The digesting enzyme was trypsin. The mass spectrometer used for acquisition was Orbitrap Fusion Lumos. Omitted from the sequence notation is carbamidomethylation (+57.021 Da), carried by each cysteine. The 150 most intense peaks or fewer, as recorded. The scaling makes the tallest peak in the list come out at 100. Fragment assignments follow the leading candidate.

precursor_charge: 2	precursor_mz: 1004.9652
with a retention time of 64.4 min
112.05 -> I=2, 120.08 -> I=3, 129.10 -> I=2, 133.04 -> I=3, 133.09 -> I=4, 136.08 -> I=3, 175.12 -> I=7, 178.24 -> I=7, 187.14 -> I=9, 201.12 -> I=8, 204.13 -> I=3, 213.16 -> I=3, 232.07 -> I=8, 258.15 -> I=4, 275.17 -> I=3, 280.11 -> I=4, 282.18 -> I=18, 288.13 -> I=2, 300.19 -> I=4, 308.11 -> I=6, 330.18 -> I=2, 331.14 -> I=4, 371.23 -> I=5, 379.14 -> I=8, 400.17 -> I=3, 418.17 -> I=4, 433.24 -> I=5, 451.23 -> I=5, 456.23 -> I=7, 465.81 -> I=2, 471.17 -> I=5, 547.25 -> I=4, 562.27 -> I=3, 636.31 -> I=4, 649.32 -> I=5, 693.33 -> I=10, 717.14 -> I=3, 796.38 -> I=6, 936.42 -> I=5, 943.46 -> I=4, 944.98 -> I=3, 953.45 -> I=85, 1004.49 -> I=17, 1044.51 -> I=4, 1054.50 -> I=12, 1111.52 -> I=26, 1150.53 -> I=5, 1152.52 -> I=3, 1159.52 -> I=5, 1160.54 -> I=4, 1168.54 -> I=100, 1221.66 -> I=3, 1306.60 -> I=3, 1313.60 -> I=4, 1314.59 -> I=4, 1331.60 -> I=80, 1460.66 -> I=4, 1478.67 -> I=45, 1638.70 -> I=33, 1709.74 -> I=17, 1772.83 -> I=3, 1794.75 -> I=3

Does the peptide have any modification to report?
None.

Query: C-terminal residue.
It is arginine (R).

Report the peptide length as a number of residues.
18 amino acid residues.

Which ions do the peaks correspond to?
F immonium = 120.08, C(cam) immonium = 133.04, Y immonium = 136.08, y1 = 175.12, b2 = 201.12, AC internal = 232.07, SVA internal = 258.15, CF-CO internal = 280.11, b3-H2O = 282.18, b3 = 300.19, CF internal = 308.11, VAC internal = 331.14, b4 = 371.23, ACF internal = 379.14, y3 = 451.23, CFY internal = 471.17, y5 = 636.31, y6 = 693.33, y8-NH3 = 936.42, y8 = 953.45, y9 = 1054.50, y10 = 1111.52, y11-H2O = 1150.53, y11 = 1168.54, y12-H2O = 1313.60, y12-NH3 = 1314.59, y12 = 1331.60, y13-H2O = 1460.66, y13 = 1478.67, y14 = 1638.70, y15 = 1709.74

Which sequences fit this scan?
LSVACFYGGTPYGGQFER, very high, 99%

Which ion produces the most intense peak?
It is y11 at m/z 1168.54: the last 11 residues (GGTPYGGQFER), charge 1+.

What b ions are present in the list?
b2, b3 and b4.

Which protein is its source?
Nucleolar RNA helicase 2 (DDX21, Q9NR30), residues 287 to 304.

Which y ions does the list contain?
y1, y3, y5, y6, y8, y9, y10, y11, y12, y13, y14 and y15.